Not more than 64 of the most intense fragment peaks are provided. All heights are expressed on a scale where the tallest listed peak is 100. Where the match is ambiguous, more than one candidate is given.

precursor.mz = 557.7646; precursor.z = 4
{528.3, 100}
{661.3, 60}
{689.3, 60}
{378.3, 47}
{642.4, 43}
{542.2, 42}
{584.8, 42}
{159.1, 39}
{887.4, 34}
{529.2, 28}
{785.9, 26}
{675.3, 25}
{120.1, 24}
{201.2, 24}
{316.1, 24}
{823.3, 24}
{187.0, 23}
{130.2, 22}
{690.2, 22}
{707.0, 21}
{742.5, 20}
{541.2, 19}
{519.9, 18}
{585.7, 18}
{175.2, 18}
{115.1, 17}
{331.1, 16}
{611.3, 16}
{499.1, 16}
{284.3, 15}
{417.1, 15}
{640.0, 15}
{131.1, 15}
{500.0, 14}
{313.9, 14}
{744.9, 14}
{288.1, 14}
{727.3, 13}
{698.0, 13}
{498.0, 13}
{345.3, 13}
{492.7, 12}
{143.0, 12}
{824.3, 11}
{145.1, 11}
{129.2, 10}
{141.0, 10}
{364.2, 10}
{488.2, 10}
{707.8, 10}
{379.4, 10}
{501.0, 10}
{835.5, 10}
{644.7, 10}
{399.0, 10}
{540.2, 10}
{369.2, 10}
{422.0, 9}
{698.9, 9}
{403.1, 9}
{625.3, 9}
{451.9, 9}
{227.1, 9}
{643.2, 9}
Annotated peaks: {"175.2": "y1 +R", "331.1": "y2 +R", "378.3": "y5²⁺ +LHC[Propionamide]", "528.3": "y9²⁺", "584.8": "y10²⁺ +L", "707.0": "y12²⁺ +ED", "742.5": "y13²⁺ +A", "785.9": "y14²⁺ +S", "835.5": "y15²⁺ +V", "143.0": "b2 +AA", "625.3": "y4-NH3", "541.2": "b6-H2O", "727.3": "b8-H2O", "115.1": "a2", "642.4": "y4 or y11²⁺"}
Call: AATGEEVSAEDLGGADLHC[Propionamide]RR - 70%
Precursor neutral mass: 2227.029 Da

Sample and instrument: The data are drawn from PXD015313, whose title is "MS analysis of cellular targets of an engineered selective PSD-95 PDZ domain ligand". Origin (species): Rattus norvegicus. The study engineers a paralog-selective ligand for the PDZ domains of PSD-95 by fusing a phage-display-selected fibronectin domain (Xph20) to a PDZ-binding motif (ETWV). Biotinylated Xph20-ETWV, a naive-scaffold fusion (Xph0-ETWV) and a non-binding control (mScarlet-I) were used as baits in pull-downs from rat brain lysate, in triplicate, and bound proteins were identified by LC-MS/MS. The digest was prepared with trypsin. Mass spectrometer Orbitrap Fusion Lumos, fragmentation HCD. Fragment m/z values are accurate only to about 0.5.